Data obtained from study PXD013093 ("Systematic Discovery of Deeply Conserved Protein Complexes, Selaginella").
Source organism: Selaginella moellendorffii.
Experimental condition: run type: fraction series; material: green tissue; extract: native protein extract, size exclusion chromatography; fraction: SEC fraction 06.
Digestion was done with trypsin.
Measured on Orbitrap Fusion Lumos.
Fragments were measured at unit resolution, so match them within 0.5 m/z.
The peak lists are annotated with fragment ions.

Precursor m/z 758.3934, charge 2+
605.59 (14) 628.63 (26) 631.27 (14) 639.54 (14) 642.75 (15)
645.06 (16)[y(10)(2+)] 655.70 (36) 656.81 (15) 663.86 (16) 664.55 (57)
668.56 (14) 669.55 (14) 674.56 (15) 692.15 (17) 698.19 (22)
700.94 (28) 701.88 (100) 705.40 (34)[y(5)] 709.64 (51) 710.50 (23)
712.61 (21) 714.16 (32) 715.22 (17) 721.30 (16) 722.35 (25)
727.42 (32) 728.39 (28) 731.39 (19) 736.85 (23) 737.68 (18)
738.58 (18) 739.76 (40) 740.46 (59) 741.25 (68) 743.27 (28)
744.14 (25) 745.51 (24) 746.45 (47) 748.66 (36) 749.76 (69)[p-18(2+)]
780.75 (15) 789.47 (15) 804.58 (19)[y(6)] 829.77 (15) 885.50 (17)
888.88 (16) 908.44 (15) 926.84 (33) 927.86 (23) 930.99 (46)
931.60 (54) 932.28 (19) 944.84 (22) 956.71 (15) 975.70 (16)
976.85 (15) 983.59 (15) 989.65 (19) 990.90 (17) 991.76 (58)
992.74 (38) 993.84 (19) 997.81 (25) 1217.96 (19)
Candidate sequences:
1) NILEEIVWNTER: 60%